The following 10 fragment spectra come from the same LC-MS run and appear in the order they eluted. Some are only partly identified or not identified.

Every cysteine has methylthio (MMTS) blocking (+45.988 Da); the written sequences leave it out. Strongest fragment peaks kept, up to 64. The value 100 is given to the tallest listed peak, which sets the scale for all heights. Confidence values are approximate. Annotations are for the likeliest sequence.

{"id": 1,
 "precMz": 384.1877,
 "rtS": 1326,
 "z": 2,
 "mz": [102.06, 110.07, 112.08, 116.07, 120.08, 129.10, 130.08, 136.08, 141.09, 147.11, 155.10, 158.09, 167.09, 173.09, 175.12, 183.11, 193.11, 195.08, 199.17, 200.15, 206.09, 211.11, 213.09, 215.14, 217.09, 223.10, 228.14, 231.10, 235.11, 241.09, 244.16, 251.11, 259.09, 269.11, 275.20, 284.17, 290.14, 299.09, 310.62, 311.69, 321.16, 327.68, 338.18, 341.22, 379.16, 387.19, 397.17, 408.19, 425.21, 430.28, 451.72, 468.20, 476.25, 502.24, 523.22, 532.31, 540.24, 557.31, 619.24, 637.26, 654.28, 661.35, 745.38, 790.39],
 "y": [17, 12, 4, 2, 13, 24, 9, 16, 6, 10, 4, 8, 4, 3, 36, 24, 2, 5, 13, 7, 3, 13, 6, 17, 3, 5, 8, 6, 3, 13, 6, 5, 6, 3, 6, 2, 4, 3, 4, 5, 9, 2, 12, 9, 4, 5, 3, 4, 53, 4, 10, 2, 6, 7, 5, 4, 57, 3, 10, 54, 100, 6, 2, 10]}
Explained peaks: nothing assigned
Matches: none found

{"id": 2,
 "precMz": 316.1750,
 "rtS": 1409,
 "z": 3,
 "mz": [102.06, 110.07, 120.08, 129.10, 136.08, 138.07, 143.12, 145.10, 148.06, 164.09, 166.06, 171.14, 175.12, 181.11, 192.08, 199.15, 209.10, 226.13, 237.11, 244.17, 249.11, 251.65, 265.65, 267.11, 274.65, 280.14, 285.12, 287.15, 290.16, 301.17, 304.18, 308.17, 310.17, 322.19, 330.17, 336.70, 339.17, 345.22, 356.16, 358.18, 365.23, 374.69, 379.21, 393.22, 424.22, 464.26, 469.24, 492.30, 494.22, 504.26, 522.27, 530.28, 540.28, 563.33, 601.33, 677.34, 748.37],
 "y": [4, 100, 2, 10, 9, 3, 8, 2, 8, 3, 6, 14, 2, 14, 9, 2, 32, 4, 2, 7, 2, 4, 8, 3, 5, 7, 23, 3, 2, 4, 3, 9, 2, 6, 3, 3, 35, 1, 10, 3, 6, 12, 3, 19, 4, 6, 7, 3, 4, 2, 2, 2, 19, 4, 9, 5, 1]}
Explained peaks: nothing assigned
Matches: unknown

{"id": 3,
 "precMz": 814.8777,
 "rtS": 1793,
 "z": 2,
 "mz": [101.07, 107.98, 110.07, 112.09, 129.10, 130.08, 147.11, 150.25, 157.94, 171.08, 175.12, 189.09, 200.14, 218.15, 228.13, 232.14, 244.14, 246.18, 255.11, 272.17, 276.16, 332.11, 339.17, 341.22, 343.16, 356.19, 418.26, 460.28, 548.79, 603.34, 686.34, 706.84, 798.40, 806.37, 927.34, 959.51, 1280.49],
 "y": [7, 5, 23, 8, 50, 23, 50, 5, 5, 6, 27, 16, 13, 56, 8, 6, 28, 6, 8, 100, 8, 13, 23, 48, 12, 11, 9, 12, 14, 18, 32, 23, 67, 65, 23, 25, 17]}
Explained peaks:
parent-NH3²⁺: 806.37
y_2: 218.15
y_1: 147.11
y_1-H2O: 129.10
y_9: 959.51
b_8: 927.34
y_1-NH3: 130.08
y_13²⁺: 706.84
immonium H: 110.07
y_6: 603.34
a_2: 189.09
y_10²⁺: 548.79
y_2-H2O: 200.14
b_3: 332.11
y_4: 418.26
immonium Q: 101.07
Matches:
1. SEDSNHQEVANSLAK (prob. 0.99)
Elemental formula: C65H105N21O28
Mass error: -1.8 ppm
Intensity explained: 49%

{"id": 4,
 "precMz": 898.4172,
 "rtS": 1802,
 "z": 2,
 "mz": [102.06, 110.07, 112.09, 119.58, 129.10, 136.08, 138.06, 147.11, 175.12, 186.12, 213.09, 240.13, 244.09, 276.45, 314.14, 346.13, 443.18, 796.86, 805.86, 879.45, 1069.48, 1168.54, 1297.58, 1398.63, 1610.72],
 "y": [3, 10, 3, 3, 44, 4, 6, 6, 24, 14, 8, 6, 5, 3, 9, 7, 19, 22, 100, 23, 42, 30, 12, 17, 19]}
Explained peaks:
y_13²⁺: 805.86
y_8: 1069.48
y_9: 1168.54
y_1: 175.12
y_13-H2O²⁺: 796.86
y_13: 1610.72
PDTE internal: 443.18
y_11: 1398.63
b_2: 186.12
y_10: 1297.58
PDT internal: 314.14
PD internal: 213.09
DTE internal: 346.13
immonium Y: 136.08
immonium R-NH3: 112.09
immonium E: 102.06
Matches:
1. GKPDTEVTEDEEYKR (prob. 0.90)
Elemental formula: C75H118N20O31
Mass error: -4.1 ppm
Intensity explained: 76%

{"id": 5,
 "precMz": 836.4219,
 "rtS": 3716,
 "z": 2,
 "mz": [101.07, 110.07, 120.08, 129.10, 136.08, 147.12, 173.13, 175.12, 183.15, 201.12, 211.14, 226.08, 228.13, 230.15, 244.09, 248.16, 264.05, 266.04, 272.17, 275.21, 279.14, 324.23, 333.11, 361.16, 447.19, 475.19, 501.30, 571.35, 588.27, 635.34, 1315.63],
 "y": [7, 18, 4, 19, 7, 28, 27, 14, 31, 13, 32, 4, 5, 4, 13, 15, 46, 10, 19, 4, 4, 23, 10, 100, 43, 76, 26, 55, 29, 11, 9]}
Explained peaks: nothing assigned
Matches: no reliable match

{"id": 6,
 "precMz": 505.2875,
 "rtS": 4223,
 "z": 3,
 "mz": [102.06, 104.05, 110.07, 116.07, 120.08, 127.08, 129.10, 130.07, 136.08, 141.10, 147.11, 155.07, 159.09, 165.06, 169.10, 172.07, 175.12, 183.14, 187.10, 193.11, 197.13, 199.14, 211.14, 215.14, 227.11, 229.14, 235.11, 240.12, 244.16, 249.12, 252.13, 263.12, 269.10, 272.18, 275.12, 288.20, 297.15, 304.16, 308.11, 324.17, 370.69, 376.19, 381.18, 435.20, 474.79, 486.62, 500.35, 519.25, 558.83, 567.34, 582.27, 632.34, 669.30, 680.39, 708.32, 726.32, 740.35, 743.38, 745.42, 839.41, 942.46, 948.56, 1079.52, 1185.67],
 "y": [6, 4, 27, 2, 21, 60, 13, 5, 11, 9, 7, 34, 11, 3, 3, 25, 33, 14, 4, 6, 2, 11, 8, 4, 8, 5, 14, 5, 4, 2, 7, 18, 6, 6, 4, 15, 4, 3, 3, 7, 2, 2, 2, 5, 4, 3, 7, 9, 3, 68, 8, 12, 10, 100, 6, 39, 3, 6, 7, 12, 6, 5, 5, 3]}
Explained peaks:
y_12²⁺: 680.39
y_10²⁺: 567.34
y_1: 175.12
y_2: 288.20
b_3: 252.13
y_4: 500.35
immonium E: 102.06
y_8-NH3: 948.56
y_8-NH3²⁺: 474.79
y_10-NH3²⁺: 558.83
Matches:
1. GPPEPAPRPDVLLR (prob. 0.90)
Elemental formula: C68H112N20O19
Mass error: -0.4 ppm
Intensity explained: 33%
Probably co-isolated: DFLISQER, charge 2, m/z 504.26; its peaks: y_2 304.16, b_3 376.19, y_4 519.25, y_5 632.34, y_6 745.42

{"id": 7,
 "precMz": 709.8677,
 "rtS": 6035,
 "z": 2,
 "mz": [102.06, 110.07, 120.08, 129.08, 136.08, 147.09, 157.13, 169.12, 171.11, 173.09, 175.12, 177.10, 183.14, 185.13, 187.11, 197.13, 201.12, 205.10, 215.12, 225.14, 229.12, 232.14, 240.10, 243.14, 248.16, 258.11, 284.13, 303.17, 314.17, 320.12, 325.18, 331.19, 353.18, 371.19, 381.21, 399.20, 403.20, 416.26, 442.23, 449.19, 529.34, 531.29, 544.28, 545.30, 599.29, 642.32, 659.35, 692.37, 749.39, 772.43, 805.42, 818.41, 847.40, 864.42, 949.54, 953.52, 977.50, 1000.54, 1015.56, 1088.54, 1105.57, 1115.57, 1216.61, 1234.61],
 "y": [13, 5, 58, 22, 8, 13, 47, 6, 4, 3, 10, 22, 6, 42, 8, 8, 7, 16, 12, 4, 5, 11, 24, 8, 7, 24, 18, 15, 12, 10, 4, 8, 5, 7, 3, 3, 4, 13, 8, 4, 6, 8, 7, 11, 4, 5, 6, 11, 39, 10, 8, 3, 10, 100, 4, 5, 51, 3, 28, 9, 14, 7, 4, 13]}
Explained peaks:
immonium F: 120.08
a_2: 177.10
b_2: 205.10
y_7: 772.43
y_1: 175.12
y_5: 531.29
y_10: 1115.57
y_6: 659.35
y_6-NH3: 642.32
y_9: 1000.54
Matches:
1. GFVDDIIQPSATR (prob. 0.85)
Elemental formula: C62H99N17O21
Mass error: +0.5 ppm
Intensity explained: 17%

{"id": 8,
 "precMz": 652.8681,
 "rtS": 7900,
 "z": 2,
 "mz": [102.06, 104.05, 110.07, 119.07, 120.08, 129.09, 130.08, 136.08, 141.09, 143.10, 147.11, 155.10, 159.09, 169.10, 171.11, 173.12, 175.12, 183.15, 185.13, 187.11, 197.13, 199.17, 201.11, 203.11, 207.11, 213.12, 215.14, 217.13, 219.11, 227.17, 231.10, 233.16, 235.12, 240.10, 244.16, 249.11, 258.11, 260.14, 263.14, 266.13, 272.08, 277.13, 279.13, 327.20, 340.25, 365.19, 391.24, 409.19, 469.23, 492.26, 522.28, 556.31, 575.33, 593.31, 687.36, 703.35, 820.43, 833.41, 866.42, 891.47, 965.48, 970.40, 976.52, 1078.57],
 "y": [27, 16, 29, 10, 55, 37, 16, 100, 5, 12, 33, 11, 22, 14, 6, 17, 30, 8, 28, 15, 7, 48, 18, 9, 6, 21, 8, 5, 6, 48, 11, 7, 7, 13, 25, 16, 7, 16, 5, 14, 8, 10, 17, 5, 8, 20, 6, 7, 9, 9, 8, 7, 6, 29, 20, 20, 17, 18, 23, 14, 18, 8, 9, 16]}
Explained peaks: nothing assigned
Matches: unassigned
Some peaks fit a peptide that may have been co-isolated: QHVPLEEYAANLTSMVR, charge 3, m/z 653.33; its peaks: y_1 175.12, b_3 365.19, y_4 492.26, b_5 575.33, y_5 593.31, b_7 833.41, y_8 891.47

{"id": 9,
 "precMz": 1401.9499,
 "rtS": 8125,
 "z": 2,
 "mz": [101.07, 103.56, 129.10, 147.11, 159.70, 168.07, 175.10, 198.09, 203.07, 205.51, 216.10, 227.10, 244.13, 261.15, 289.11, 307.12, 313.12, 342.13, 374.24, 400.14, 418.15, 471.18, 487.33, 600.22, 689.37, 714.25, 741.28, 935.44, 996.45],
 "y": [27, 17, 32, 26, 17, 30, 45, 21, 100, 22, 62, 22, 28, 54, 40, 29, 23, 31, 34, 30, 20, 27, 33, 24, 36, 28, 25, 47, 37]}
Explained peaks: nothing assigned
Matches: no peptide assigned

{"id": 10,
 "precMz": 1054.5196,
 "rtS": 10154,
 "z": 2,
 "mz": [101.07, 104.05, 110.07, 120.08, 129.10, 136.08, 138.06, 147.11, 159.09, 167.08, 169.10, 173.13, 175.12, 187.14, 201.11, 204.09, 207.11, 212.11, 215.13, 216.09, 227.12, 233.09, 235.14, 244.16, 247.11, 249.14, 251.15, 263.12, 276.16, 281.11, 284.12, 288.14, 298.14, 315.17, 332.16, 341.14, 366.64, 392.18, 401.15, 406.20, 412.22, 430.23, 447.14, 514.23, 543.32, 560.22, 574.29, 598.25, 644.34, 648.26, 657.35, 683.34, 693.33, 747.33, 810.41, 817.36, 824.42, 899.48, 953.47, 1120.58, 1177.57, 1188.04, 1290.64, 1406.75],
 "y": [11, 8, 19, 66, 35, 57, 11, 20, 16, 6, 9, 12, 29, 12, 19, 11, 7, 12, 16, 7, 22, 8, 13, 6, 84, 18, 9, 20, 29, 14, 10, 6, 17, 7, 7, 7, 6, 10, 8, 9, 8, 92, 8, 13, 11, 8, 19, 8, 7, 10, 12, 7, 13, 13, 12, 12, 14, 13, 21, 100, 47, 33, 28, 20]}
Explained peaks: nothing assigned
Matches: unassigned

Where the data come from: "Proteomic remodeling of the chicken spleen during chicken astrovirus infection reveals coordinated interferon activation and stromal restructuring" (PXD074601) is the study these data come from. Biological source: Gallus gallus. Experimental condition: strain: specific-pathogen-free White Leghorn; material: spleen; time: 4 days post-infection. The peptides result from digestion with trypsin. Measurements were performed with Q Exactive as the instrument.